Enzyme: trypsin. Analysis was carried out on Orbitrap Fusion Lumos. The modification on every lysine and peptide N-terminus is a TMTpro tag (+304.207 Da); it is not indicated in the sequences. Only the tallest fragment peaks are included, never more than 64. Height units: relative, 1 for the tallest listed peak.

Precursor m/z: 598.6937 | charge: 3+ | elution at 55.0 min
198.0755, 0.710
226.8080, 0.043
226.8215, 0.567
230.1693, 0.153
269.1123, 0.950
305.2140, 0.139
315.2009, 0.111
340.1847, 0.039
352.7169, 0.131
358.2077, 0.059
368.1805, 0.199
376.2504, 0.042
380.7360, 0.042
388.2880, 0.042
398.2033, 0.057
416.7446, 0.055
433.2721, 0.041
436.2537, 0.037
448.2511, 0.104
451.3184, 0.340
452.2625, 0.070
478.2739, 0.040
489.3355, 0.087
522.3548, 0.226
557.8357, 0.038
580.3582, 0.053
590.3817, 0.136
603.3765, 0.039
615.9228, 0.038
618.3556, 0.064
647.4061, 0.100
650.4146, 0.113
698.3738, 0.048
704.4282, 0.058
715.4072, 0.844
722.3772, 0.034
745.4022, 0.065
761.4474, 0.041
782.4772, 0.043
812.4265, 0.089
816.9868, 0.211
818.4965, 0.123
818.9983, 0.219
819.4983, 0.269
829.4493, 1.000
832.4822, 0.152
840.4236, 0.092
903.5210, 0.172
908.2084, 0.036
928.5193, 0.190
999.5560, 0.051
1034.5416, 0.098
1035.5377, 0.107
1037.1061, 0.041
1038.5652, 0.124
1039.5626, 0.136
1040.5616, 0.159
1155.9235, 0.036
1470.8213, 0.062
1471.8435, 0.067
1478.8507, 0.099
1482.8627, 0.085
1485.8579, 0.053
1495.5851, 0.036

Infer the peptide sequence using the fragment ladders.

Converting the precursor at m/z 598.6937 (3+) to neutral mass gives 1793.059 Da.

The y series goes from the C-terminus, and its starting value is water plus a proton (19.018):
y1 451.3184: +432.3006 = K(+304.21)
y2 522.3548: +71.0364 = A
y3 650.4146: +128.0598 = Q
MH+ exceeds the last y ion by 1143.65, corresponding to a gap, left open

The b series goes from the N-terminus, and its starting value is a proton (1.007):
b1 376.2504: +375.2431 = A with the terminal +304.21
b2 489.3355: +113.0851 = L/I
b3 590.3817: +101.0462 = T
b4 647.4061: +57.0244 = G
b5 704.4282: +57.0221 = G
b6 832.4822: +128.0540 = Q
b7 903.5210: +71.0388 = A

b 903.5210 plus y 650.4146 differs from the neutral mass plus two protons by 241.14 = a mass that would fit L/I + Q

Combined: ALTGGQA(241.14 Da)QAK. These steps give only the mass of each gap. L = Leu or Ile.

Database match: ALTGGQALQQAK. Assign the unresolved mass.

241.14: LQ, 241.143 by calculation
The peptide's calculated mass is 1793.066 Da.

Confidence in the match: high, 99%
Annotated peaks:
m/z 451.32: y1
m/z 522.35: y2
m/z 903.52: b7
m/z 832.48: b6
m/z 305.21: tag ion
m/z 590.38: b3
m/z 650.41: y3
m/z 647.41: b4
m/z 489.34: b2
m/z 704.43: b5
m/z 376.25: b1
m/z 761.45: y4-NH3